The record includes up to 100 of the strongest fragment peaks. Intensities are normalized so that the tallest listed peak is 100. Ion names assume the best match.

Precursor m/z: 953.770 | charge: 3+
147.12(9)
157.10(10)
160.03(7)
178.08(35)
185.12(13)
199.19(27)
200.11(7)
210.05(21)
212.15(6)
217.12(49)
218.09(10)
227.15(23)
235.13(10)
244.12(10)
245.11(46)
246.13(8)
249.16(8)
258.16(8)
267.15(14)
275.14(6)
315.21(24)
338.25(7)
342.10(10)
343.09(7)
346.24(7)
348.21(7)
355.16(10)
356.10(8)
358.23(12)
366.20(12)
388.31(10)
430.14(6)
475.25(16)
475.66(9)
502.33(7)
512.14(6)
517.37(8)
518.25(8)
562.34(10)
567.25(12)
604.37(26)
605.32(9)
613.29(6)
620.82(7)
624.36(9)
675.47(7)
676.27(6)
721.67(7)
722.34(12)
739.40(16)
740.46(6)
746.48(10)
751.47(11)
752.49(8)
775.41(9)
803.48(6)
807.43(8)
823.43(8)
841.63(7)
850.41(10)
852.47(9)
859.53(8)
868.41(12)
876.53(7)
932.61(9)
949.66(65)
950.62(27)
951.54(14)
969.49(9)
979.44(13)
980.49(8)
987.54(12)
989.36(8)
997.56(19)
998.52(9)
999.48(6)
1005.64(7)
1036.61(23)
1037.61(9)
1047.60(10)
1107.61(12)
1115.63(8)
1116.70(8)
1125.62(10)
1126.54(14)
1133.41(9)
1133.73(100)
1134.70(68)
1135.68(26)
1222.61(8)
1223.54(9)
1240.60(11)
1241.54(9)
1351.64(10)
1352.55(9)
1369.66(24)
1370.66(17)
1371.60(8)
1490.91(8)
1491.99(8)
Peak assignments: 147.12 = y1 +K, 275.14 = y2 +Q, 388.31 = y3 +L, 517.37 = y4 +E, 604.37 = y5 +S, 751.47 = y6 +F, 852.47 = y7 +T, 949.66 = y8 +P, 1036.61 = y9 +S, 1133.73 = y10 +P, 1490.91 = y13 +PFL, 267.15 = b2 +EH, 366.20 = b3 +V, 212.15 = b4²⁺ +G, 567.25 = b6 +GS, 624.36 = b7 +G, 739.40 = b8 +D, 868.41 = b9 +E, 997.56 = b10 +E, 1125.62 = b11 +Q, 1240.60 = b12 +D, 620.82 = b12²⁺, 1369.66 = b13 +E, 807.43 = b15²⁺ +PF, 258.16 = y2-NH3, 1115.63 = y10-H2O, 249.16 = b2-H2O, 348.21 = b3-H2O, 850.41 = b9-H2O, 979.44 = b10-H2O, 1107.61 = b11-H2O, 1222.61 = b12-H2O, 1223.54 = b12-NH3, 338.25 = a3, 969.49 = a10, 605.32 = y5 isotope, 740.46 = b8 isotope, 950.62 = y8 isotope, 980.49 = b10-H2O isotope, 998.52 = b10 isotope, 1037.61 = y9 isotope, 1134.70 = y10 isotope, 1241.54 = b12 isotope, 1370.66 = b13 isotope, 1491.99 = y13 isotope
Best match: EHVGGSGDEEQDEPFLPSPTFSELQK
Confidence in the match: near certain, 99%
Elemental formula: C124H183N31O47 | Theoretical neutral mass: 2858.2883 Da | Intensity explained: 51% | Bonds covered: 22 of 25 | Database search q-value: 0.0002 | Observed mass: 2858.288 Da

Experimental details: The peptides come from proteins digested with trypsin. Fragmentation mode: HCD. Fragment tolerance: 0.5 m/z.